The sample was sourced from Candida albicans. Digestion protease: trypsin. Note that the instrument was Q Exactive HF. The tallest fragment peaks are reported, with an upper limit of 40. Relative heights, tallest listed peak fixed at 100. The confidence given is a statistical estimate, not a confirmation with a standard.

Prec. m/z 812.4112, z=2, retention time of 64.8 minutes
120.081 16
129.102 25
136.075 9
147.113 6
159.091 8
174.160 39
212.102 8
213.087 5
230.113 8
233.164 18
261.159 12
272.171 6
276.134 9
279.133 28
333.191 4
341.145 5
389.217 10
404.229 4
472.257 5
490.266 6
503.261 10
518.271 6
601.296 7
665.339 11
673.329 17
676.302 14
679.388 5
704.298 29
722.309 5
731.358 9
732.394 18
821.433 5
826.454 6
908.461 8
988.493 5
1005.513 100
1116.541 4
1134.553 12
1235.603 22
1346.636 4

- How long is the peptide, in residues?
  It contains 14 residues.

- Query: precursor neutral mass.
  The expression (m/z − 1.00728) × 2 evaluates to 1622.808 Da.

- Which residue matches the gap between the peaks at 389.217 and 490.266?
  Peak-to-peak difference 101.049; matches threonine (T), residue mass 101.048.

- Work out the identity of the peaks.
  * 147.113 = y_1 +K
* 333.191 = y_2 +W
* 404.229 = y_3 +A
* 518.271 = y_4 +N
* 665.339 = y_5 +F
* 821.433 = y_7 +GV
* 908.461 = y_8 +S
* 1005.513 = y_9 +P
* 503.261 = y_9^2+
* 1134.553 = y_10 +E
* 1235.603 = y_11 +T
* 261.159 = b_2 +LF
* 389.217 = b_3 +Q
* 490.266 = b_4 +T
* 129.102 = y_1-18
* 988.493 = y_9-17
* 1116.541 = y_10-18
* 1346.636 = y_12-17
* 673.329 = y_12-18^2+
* 472.257 = b_4-18
* 601.296 = b_5-18
* 233.164 = a_2
* 212.102 = int(QT-18)
* 230.113 = int(QT)
* 276.134 = int(FQ)
* 120.081 = imm. F
* 159.091 = imm. W

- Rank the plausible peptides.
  {"LFQTEPSGVFNAWK": "99%"}

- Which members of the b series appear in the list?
  b2, b3 and b4.

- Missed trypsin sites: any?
  None.

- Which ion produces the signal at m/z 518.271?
  m/z 518.271 is labelled y_4, which refers to the last 4 residues (NAWK), charge 1+.